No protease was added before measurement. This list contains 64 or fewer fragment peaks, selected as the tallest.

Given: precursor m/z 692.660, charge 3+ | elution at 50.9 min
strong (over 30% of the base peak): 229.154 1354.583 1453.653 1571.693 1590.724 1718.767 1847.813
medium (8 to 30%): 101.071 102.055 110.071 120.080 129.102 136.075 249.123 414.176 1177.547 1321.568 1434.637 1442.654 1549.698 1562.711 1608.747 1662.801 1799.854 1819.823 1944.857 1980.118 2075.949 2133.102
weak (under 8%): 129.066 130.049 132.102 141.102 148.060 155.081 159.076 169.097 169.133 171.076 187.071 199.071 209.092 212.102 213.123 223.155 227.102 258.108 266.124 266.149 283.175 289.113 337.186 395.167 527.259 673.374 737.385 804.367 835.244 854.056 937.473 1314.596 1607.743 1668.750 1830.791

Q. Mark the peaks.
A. y(1) at 132.102, y(2) at 229.154, y(12) at 1549.698, y(13) at 1662.801, y(14) at 1799.854, b(3) at 414.176, b(4) at 527.259, b(10) at 1354.583, b(11) at 1453.653, b(12) at 1590.724, b(13) at 1718.767, b(14) at 1847.813, b(15) at 1944.857, b(14)-NH3 at 1830.791, a(2) at 249.123, a(12) at 1562.711, a(14) at 1819.823, parent at 2075.949, int. EP-H2O at 209.092, int. EP at 227.102, int. QE at 258.108, int. HQ at 266.124, int. HQE at 395.167, imm. Q at 101.071, imm. E at 102.055, imm. H at 110.071, imm. F at 120.080, imm. Y at 136.075

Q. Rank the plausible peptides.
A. FEHIFYRMDDVHQEPL
Posterior probability: 0.99

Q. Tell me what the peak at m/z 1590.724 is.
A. The annotation at m/z 1590.724 is b(12), which stands for the first 12 residues (FEHIFYRMDDVH), charge 1+.

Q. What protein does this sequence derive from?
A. ADAM metallopeptidase domain 9 (ADAM9, A0ABI0NXJ6), residues 185 to 200.

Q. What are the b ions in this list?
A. b3, b4, b10, b11, b12, b13, b14 and b15.

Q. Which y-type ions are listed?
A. y1, y2, y12, y13 and y14.